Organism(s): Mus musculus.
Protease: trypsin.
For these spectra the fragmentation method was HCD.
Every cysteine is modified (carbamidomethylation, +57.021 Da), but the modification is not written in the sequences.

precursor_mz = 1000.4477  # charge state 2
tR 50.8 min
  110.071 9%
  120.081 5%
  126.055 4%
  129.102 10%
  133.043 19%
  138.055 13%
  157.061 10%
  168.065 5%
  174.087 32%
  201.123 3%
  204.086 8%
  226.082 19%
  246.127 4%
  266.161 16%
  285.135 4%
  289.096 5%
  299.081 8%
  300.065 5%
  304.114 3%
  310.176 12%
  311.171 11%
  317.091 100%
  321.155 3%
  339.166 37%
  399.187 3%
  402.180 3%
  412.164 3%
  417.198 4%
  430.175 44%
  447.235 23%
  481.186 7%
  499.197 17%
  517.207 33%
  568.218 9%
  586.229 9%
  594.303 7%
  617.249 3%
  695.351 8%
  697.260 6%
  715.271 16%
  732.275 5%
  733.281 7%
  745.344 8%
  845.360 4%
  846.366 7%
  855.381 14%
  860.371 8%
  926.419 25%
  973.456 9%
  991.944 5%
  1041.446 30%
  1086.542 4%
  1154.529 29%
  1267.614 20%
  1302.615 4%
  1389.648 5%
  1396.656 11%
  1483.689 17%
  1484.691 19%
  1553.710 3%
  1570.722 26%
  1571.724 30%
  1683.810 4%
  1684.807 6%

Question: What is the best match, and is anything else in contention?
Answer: [Formyl]-QCLSSELLDACTFHKY (confidence 90%)

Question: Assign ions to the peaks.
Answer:
  310.176 y2
  447.235 y3
  594.303 y4
  695.351 y5
  855.381 y6
  926.419 y7
  1041.446 y8
  1154.529 y9
  1267.614 y10
  1396.656 y11
  1483.689 y12
  1570.722 y13
  1683.810 y14
  157.061 b1
  317.091 b2
  430.175 b3
  517.207 b4
  733.281 b6
  846.366 b7
  299.081 b2-H2O
  300.065 b2-NH3
  412.164 b3-H2O
  499.197 b4-H2O
  586.229 b5-H2O
  715.271 b6-H2O
  289.096 a2
  402.180 a3
  201.123 internal-LS
  266.161 internal-HK
  285.135 internal-FH
  304.114 internal-SSE
  417.198 internal-LSSE
  110.071 Imm-H
  120.081 Imm-F
  133.043 Imm-C(cam)
  1484.691 y12+i
  1571.724 y13+i
  1684.807 y14+i